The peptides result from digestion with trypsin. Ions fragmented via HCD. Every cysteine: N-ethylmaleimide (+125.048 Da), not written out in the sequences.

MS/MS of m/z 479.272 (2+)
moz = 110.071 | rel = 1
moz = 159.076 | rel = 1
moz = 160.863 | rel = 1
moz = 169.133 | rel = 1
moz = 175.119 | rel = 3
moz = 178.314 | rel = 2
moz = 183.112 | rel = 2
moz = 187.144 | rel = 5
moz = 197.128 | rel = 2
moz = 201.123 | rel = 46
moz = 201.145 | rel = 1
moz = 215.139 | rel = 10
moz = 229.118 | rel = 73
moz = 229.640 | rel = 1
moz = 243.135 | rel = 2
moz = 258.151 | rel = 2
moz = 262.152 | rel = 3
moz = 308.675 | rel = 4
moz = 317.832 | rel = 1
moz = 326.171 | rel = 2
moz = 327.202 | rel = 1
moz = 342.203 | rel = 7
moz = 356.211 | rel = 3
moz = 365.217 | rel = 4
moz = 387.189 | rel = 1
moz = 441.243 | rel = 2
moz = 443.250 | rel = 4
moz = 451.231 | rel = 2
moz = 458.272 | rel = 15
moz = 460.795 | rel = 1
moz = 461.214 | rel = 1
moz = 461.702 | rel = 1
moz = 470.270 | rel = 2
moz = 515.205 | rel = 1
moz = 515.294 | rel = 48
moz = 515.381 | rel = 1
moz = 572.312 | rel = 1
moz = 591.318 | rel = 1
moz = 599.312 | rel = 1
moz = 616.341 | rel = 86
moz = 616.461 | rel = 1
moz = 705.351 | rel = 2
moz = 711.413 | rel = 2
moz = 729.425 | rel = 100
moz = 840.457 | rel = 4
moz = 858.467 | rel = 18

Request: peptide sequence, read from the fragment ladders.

The precursor at m/z 479.272 with charge 2+ has a neutral mass of 956.529 Da.

Reading the y ions from the C-terminus, with water plus a proton (19.018) as the start:
y1 175.119: +156.101 = R
y2 262.152: +87.033 = S
y4 458.272: +196.120 = possibly P + V (order not shown)
y5 515.294: +57.022 = G
y6 616.341: +101.047 = T
y7 729.425: +113.084 = L/I
y8 858.467: +129.042 = E
From the last y ion to the intact peptide (MH+): 99.07 = V

Start at 1.007 (a proton) and follow the b series from the N-terminus:
b2 229.118: +228.111 = possibly D + L/I, or E + V, or M + P (order not shown)
b3 342.203: +113.085 = L/I
b4 443.250: +101.047 = T

From these steps alone: VELTG(196.120 Da)SR. I and L are not distinguished.

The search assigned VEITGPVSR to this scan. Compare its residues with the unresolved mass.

PV accounts for the 196.120 gap (calc. 196.121).
Total: 956.529 Da calculated, 956.529 Da from the precursor.

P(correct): 0.99
Identified fragments:
mz,ion
175.119,y1
262.152,y2
458.272,y4
229.640,y4^2
515.294,y5
258.151,y5^2
616.341,y6
308.675,y6^2
729.425,y7
365.217,y7^2
858.467,y8
229.118,b2
342.203,b3
443.250,b4
441.243,y4-NH3
599.312,y6-NH3
711.413,y7-H2O
356.211,y7-H2O^2
840.457,y8-H2O
201.123,a2
470.270,precursor-H2O^2
159.076,int TG
169.133,int PV-CO
187.144,int IT-CO
197.128,int PV
215.139,int IT
243.135,int EI